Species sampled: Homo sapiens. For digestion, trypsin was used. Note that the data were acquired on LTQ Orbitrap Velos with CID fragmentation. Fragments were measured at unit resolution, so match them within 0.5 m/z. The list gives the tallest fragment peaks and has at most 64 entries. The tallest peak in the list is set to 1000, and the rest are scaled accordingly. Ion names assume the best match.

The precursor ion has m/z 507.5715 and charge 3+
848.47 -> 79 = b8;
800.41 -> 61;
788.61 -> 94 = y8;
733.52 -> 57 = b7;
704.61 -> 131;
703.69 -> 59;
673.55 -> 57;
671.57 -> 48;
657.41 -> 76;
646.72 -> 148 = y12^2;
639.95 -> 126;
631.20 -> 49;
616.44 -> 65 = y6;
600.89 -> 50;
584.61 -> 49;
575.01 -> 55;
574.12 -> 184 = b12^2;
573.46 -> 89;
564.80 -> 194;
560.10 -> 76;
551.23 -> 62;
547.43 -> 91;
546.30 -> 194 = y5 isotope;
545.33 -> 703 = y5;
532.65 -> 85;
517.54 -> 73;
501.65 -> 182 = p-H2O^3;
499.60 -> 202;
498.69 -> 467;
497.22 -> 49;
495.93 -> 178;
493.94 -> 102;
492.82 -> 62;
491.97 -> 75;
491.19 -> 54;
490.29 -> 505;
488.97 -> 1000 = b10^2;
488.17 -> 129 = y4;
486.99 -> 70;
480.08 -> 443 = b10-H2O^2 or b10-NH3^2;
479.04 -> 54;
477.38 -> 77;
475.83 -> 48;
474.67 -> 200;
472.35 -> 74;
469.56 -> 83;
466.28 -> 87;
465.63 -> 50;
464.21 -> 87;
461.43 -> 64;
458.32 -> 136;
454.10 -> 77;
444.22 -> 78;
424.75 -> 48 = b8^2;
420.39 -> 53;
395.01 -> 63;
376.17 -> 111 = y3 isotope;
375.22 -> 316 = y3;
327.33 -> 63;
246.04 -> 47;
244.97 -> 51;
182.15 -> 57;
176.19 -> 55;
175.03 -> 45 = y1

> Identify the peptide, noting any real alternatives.
* GGDFRAEDGAGLEAR	high, 99%